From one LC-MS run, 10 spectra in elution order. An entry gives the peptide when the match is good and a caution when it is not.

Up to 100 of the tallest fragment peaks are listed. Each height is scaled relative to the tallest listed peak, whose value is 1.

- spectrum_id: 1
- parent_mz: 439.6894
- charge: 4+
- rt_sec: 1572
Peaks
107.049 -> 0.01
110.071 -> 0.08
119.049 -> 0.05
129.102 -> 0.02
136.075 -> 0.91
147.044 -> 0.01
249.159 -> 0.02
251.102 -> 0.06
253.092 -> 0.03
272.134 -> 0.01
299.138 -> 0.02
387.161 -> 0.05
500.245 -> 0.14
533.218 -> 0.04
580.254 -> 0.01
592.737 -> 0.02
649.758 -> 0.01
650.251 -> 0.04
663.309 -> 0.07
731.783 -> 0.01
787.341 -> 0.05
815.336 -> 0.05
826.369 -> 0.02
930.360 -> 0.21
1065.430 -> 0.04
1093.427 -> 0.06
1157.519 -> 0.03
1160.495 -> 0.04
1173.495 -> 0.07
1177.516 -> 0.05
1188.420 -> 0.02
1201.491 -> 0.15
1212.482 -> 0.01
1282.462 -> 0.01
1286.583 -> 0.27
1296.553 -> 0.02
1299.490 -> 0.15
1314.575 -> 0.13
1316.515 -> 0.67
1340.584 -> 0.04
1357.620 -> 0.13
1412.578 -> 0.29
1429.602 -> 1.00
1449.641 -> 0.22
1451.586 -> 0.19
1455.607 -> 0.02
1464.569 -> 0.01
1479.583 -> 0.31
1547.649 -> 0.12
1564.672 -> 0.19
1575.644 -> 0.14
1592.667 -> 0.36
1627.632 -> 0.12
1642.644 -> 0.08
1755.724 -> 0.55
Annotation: nothing assigned
Best candidate: unassigned

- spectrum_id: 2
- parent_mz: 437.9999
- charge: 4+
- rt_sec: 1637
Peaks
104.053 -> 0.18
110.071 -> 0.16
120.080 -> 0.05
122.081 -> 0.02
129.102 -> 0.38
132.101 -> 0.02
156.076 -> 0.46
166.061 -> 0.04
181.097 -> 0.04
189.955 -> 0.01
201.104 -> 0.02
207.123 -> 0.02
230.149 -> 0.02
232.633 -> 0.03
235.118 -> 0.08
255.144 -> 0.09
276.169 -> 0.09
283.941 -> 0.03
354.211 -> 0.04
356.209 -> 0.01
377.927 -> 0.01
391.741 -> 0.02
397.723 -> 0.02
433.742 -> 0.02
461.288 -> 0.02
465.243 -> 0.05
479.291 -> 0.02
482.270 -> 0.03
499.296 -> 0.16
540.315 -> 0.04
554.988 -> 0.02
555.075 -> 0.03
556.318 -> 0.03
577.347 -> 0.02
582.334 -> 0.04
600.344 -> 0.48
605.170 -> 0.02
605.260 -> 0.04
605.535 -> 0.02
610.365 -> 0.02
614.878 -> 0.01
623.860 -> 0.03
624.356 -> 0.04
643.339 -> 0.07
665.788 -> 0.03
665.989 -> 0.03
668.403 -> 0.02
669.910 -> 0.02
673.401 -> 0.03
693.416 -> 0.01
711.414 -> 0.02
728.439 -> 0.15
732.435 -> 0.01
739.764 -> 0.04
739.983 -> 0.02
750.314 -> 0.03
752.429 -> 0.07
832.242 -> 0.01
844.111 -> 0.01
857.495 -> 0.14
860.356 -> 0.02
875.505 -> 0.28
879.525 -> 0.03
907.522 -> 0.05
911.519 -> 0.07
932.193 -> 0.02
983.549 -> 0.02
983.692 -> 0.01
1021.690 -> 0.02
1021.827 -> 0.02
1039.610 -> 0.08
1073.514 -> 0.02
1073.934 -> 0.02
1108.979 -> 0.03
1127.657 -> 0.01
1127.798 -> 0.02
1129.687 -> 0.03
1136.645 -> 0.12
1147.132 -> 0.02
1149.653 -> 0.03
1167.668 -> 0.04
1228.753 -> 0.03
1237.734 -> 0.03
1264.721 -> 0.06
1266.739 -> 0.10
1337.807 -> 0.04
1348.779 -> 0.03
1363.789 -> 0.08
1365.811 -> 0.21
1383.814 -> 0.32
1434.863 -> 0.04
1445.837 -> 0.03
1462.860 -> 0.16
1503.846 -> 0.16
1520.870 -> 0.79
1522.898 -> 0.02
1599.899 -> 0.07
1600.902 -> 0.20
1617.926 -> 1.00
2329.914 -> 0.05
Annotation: 104.053 is immonium M; 110.071 is immonium H; 120.080 is immonium F; 156.076 is y1; 201.104 is a2; 207.123 is internal PH-CO; 230.149 is internal TK; 235.118 is internal PH; 255.144 is y2; 354.211 is y3; 356.209 is y6++; 433.742 is prec-NH3++++; 465.243 is y4-NH3; 482.270 is y4; 610.365 is y5; 711.414 is y6; 752.429 is y12-NH3++; 1365.811 is y11-H2O; 1383.814 is y11; 1503.846 is y12-NH3; 1520.870 is y12; 1600.902 is y13-NH3; 1617.926 is y13
Best candidate: MPHFRKQITKQVVH, probability 98%
Intensity explained: 50%
Cleavages seen: 9 of 13
Species: Bos taurus
Order taken from the database: F4-I8

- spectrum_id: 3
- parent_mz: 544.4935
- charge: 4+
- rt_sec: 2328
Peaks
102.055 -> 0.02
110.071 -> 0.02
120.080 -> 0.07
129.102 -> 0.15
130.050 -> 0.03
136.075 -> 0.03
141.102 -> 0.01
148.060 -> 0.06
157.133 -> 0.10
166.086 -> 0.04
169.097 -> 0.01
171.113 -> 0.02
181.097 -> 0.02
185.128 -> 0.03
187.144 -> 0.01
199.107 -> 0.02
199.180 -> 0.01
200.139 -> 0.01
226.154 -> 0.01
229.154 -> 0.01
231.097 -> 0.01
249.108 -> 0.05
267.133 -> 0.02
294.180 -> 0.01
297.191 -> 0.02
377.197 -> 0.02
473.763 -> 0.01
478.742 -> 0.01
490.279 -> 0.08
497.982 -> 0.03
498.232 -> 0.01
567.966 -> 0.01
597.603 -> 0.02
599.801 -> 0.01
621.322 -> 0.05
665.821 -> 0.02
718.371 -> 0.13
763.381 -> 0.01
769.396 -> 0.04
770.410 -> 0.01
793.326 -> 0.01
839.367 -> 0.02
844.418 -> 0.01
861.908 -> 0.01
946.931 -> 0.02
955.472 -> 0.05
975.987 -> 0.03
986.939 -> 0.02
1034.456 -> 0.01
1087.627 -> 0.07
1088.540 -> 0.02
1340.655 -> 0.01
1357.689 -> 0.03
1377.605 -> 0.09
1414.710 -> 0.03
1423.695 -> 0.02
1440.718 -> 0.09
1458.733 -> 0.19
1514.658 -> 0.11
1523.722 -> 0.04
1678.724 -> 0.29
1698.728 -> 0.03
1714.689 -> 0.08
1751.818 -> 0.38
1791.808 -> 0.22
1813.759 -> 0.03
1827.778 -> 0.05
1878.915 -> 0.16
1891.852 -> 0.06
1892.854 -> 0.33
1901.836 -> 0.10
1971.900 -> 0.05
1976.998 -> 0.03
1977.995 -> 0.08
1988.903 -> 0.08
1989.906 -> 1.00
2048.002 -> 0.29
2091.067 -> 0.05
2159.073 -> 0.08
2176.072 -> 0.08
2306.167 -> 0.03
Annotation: nothing assigned
Best candidate: no peptide assigned
Seems to contain ions of: KPAKPMSQMRMATPMLMRA (4+, m/z 544.78): 226.154 is b2; 297.191 is b3; 377.197 is y3; 490.279 is y4; 621.322 is y5; 718.371 is y6; 1357.689 is b12; 1458.733 is b13; 1523.722 is y13; 1751.818 is y15; 2048.002 is y18

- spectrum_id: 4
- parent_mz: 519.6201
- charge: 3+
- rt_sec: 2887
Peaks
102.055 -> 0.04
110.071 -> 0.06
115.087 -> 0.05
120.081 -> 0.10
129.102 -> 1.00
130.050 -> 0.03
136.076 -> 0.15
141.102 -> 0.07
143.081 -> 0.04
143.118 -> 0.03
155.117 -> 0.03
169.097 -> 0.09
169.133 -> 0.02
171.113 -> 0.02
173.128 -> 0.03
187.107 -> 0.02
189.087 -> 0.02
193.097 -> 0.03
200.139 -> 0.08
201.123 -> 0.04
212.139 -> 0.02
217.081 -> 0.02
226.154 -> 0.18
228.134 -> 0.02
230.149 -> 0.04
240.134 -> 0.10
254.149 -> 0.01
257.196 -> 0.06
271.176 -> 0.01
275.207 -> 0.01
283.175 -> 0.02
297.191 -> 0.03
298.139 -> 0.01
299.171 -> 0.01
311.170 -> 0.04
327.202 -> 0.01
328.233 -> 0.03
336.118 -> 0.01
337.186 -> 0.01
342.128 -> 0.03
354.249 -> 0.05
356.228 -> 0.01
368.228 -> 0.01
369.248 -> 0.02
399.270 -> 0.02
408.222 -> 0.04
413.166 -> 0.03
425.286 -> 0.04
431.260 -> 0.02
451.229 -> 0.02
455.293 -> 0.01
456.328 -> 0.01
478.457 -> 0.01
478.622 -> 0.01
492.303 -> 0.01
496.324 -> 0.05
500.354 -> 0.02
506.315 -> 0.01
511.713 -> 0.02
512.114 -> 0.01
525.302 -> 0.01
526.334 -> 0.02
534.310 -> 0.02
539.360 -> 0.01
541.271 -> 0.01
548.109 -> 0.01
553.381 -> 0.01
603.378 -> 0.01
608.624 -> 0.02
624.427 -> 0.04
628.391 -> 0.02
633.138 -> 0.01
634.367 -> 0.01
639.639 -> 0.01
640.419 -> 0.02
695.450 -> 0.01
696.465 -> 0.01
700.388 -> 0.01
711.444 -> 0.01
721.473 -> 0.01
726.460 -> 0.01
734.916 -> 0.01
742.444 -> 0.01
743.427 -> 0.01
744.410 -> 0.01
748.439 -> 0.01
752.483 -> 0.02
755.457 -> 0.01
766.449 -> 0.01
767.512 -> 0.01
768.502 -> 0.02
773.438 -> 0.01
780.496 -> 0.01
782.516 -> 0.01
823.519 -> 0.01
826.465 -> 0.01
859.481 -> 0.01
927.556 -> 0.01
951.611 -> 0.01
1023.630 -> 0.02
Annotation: nothing assigned
Best candidate: no confident match

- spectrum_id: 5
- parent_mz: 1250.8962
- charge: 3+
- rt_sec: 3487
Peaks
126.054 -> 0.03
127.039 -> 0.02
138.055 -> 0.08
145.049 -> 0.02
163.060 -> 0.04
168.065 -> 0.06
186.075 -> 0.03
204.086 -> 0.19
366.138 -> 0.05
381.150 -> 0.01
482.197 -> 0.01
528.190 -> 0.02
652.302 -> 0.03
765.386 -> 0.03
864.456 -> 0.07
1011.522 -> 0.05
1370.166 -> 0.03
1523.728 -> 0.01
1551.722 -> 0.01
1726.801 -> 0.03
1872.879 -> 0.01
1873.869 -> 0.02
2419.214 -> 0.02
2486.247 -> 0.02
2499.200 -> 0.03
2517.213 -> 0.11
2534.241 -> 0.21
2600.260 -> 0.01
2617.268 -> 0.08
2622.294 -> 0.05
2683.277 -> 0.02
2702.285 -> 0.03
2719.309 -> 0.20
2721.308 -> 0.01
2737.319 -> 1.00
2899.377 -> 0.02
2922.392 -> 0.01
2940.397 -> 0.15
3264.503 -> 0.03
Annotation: nothing assigned
Best candidate: no confident match

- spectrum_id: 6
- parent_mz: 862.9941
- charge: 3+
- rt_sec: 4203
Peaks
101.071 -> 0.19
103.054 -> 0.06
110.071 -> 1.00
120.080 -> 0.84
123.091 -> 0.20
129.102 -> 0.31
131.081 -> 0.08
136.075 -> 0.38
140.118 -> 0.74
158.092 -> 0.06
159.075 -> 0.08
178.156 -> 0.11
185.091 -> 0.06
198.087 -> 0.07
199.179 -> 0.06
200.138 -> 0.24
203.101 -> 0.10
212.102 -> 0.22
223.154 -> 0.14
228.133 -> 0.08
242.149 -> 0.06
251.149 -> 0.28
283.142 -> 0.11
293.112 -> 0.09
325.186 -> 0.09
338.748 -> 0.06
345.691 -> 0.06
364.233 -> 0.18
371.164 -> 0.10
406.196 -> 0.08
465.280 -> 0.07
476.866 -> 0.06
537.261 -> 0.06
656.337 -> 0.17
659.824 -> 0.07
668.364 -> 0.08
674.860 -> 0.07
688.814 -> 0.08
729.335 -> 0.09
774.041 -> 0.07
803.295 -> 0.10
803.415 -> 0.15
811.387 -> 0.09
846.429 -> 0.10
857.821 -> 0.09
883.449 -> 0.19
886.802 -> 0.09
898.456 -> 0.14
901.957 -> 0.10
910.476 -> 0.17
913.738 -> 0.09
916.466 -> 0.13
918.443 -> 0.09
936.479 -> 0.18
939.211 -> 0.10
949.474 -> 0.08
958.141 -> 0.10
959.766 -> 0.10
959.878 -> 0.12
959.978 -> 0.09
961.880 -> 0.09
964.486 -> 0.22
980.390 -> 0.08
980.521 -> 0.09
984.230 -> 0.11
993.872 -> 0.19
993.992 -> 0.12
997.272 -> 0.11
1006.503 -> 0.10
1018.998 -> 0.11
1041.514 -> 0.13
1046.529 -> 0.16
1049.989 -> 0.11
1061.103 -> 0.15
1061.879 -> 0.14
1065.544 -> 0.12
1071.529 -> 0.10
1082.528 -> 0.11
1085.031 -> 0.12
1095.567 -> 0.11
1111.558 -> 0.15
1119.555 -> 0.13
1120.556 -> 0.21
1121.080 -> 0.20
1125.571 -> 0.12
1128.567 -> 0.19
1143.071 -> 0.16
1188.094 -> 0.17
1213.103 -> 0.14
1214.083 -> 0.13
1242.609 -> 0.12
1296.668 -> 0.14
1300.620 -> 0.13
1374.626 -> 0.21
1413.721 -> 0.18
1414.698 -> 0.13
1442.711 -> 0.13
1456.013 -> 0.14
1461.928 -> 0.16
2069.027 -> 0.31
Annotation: nothing assigned
Best candidate: not identified

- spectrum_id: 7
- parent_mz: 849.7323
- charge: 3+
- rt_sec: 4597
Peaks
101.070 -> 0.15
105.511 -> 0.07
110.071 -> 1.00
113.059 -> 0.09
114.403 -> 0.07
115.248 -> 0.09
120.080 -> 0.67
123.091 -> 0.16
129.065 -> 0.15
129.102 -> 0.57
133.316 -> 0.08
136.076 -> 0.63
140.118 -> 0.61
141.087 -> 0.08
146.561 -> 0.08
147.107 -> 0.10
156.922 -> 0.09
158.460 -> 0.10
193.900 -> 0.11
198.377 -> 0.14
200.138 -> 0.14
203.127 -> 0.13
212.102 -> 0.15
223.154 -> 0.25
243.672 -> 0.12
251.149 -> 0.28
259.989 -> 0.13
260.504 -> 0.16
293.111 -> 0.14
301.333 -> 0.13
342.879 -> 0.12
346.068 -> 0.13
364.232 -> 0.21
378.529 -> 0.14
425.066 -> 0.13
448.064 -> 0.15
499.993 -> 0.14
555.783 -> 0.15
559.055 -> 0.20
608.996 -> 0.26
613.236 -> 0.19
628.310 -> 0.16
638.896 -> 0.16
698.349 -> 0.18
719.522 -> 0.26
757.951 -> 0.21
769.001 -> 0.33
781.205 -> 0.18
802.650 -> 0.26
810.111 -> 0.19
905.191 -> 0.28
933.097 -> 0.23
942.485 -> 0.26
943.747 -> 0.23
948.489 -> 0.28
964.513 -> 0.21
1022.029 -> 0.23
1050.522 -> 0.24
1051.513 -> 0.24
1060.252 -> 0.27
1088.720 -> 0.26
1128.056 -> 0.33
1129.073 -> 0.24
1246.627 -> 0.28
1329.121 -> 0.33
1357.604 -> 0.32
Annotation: nothing assigned
Best candidate: no reliable match

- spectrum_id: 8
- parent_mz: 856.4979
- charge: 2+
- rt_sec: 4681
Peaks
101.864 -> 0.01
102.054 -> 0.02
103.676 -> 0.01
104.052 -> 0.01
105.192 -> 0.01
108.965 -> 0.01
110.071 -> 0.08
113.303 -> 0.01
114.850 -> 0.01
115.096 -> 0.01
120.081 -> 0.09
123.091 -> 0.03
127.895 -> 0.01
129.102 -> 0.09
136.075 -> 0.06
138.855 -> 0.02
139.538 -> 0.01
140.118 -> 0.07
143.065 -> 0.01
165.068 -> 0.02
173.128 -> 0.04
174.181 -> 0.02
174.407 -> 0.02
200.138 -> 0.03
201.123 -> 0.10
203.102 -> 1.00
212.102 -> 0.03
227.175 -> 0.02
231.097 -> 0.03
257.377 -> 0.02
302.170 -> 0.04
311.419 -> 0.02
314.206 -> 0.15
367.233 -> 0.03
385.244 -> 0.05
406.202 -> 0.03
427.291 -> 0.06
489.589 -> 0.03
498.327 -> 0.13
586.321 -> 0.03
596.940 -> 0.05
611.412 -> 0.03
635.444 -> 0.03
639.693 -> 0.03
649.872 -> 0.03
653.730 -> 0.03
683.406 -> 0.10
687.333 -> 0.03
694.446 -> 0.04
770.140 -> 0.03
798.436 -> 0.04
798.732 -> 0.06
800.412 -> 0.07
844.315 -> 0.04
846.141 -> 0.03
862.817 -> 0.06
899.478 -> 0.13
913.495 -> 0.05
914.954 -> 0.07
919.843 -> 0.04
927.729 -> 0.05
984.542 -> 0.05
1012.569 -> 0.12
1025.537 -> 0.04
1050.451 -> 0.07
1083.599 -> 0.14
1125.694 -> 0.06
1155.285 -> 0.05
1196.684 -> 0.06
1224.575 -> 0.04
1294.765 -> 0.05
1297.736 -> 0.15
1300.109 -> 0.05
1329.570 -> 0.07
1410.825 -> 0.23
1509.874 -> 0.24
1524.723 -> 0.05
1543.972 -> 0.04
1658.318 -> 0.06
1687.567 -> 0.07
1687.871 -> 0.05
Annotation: 173.128 is a2; 201.123 is b2; 203.102 is y2; 227.175 is internal II; 302.170 is y3; 314.206 is b3; 367.233 is internal GLVP; 427.291 is b4; 498.327 is b5; 611.412 is b6; 694.446 is b7-H2O; 1125.694 is b11; 1297.736 is b13; 1410.825 is b14; 1509.874 is b15
Best candidate: SIIIALTDGKLDGLVPS, probability 98%
Intensity explained: 44%
Cleavages seen: 9 of 16
Species: Bos taurus
Order taken from the database: S1-I2, T7-L11, D12-G13, P16-S17

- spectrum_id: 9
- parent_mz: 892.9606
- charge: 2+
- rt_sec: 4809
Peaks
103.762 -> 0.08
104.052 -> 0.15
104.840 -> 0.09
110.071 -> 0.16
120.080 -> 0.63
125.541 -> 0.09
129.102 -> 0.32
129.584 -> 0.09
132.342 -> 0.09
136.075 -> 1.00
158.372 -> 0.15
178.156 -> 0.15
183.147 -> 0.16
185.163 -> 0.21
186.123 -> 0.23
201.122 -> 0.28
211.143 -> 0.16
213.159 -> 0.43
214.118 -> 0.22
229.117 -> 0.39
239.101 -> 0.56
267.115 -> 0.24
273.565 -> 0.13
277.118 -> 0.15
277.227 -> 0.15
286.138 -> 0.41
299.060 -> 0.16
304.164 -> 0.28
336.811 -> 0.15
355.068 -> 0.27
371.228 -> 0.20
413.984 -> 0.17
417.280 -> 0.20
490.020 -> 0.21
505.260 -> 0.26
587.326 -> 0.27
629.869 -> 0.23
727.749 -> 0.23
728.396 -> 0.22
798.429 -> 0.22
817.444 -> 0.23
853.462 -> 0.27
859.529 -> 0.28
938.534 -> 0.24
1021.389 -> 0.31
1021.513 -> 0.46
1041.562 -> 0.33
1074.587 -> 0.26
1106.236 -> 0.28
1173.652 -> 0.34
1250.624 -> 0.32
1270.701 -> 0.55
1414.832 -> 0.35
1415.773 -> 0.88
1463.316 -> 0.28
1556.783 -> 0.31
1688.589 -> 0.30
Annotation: 104.052 is immonium M; 136.075 is immonium Y; 185.163 is a2; 213.159 is b2; 239.101 is y2; 505.260 is b4; 587.326 is b10++; 859.529 is b7; 1173.652 is b10; 1415.773 is b12
Best candidate: VLEYLKIAQDLEMYG, probability 90%
Intensity explained: 28%
Cleavages seen: 6 of 14
Species: Bos taurus
Order taken from the database: V1-L2, E3-Y4, L5-I7, A8-D10, L11-E12, Y14-G15

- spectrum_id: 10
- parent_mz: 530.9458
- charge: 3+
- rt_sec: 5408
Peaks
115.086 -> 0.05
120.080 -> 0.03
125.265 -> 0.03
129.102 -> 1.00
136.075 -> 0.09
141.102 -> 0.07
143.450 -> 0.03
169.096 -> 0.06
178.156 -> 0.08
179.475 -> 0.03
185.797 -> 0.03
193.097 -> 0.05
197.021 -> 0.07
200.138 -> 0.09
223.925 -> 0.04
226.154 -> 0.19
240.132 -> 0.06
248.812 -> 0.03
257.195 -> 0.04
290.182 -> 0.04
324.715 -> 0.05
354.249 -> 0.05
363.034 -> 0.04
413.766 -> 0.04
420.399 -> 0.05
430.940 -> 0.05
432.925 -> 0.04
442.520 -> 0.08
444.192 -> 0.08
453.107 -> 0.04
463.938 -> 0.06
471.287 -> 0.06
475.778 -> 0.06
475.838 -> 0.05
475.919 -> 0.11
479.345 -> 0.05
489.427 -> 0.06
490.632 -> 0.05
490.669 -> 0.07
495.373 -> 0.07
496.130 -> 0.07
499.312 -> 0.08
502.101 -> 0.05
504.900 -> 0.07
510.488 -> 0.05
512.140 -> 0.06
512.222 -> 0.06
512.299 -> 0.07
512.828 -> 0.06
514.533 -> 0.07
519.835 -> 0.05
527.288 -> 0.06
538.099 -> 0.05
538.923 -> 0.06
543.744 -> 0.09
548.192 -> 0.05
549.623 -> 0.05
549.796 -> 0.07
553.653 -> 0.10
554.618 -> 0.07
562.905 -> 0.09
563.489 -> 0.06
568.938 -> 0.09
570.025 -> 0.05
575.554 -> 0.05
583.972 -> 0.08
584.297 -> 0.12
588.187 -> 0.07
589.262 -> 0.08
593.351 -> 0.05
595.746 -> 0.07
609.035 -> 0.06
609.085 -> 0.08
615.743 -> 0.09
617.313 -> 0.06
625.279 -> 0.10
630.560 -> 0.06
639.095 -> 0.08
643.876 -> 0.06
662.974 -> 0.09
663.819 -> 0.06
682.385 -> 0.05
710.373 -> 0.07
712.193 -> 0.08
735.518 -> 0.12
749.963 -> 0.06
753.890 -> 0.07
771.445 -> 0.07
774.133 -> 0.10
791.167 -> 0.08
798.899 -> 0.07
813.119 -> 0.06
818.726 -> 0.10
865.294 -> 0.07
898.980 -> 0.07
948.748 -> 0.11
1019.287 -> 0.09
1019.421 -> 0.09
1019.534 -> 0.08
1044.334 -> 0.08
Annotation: nothing assigned
Best candidate: unknown

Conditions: The sample originates from Bos taurus. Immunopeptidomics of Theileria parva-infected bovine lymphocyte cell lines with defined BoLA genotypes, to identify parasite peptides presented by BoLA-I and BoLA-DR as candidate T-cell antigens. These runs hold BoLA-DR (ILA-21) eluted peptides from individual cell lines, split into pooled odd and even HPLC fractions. Prep note: protease digestion skipped.